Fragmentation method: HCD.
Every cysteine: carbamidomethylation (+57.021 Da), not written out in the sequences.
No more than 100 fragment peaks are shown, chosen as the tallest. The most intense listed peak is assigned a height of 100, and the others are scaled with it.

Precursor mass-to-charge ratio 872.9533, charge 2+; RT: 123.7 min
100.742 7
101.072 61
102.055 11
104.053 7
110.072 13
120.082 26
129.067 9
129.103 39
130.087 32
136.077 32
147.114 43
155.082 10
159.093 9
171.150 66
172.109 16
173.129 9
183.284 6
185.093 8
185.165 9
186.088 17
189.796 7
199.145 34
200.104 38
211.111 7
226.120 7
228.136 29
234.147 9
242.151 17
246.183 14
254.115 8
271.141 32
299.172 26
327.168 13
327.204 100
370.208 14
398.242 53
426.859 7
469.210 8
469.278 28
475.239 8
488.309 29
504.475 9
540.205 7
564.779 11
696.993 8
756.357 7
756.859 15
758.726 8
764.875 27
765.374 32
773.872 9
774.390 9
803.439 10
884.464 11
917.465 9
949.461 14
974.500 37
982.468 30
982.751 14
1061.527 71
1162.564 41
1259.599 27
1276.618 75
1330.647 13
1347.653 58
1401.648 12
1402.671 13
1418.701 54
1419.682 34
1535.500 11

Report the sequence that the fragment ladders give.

For the precursor at m/z 872.9533 in charge state 2+, the neutral mass is 1743.892 Da.

y series | from C-terminus | start H2O + H+ (19.018):
y1 147.114: +128.096 = K
y2 246.183: +99.069 = V
y4 488.309: +242.126 = a gap that could be E + L/I, or K + N
y6 803.439: +315.130 = a gap that could be E + W
y7 917.465: +114.026 = N
y8 974.500: +57.035 = G
y9 1061.527: +87.027 = S
y10 1162.564: +101.037 = T
y11 1276.618: +114.054 = N
y12 1347.653: +71.035 = A
y13 1418.701: +71.048 = A
From the last y ion to the whole peptide (MH+): 326.20 = an unread stretch

b series, read from the N-terminus, starting from a proton (1.007):
b2 199.145: +198.138 = maybe V + V
b3 327.204: +128.059 = Q
b4 398.242: +71.038 = A
b5 469.278: +71.036 = A

These steps get as far as <198.138>QAANTSGN<315.130><242.126>VK, leaving the gaps open.

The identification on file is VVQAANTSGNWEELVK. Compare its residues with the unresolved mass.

VV accounts for the 198.138 gap (calc. 198.137).
WE accounts for the 315.130 gap (calc. 315.122).
EL accounts for the 242.126 gap (calc. 242.127).
Whole peptide: calculated 1743.879 Da, measured 1743.892.

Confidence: secure
Peak assignments: 147.114 y1 | 246.183 y2 | 488.309 y4 | 803.439 y6 | 917.465 y7 | 974.500 y8 | 1061.527 y9 | 1162.564 y10 | 1276.618 y11 | 1347.653 y12 | 1418.701 y13 | 773.872 y14++ | 199.145 b2 | 327.204 b3 | 398.242 b4 | 469.278 b5 | 129.103 y1-H2O | 130.087 y1-NH3 | 1259.599 y11-NH3 | 1330.647 y12-NH3 | 1401.648 y13-NH3 | 764.875 y14-H2O++ | 765.374 y14-NH3++ | 171.150 a2 | 172.109 int QA-CO | 186.088 int AN | 200.104 int QA | 228.136 int VQ | 271.141 int QAA | 299.172 int VQA | 370.208 int VQAA | 101.072 immonium Q | 102.055 immonium E | 159.093 immonium W